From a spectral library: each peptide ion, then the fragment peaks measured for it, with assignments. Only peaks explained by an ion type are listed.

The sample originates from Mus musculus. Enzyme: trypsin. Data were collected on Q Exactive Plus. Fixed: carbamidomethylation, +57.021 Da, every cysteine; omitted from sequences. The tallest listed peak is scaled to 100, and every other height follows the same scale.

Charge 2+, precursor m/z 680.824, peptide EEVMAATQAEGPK
101.0711 / 16 (immonium Q)
104.0531 / 21 (immonium M)
129.1021 / 21 (y(1)-18)
147.1122 / 19 (y(1))
231.0968 / 29 (a(2))
241.0815 / 28 (b(2)-18)
259.0921 / 84 (b(2))
301.1855 / 41 (y(3))
340.1494 / 39 (b(3)-18)
358.1602 / 32 (b(3))
471.1895 / 16 (b(4)-18)
629.3217 / 8 (y(6))
730.3699 / 56 (y(7))
801.4058 / 82 (y(8))
872.4457 / 100 (y(9))
931.4100 / 26 (b(9))
1003.4833 / 64 (y(10))
1102.5459 / 24 (y(11))
Confidence: 99%

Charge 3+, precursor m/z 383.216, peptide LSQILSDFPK
84.0448 / 9 (immonium Q-17)
84.0812 / 11 (immonium K-17)
86.0967 / 100 (immonium L/I)
101.0711 / 47 (immonium Q)
120.0806 / 19 (immonium F)
129.1020 / 9 (y(1)-18)
130.0859 / 5 (y(1)-17)
147.1124 / 11 (y(1))
216.0976 / 10 (int SQ)
226.1535 / 9 (y(2)-18)
244.1648 / 45 (y(2))
311.1716 / 15 (b(3)-18)
329.1791 / 23 (b(3))
391.2332 / 14 (y(3))
442.2646 / 3 (b(4))
593.2935 / 23 (y(5))
Confidence: 99%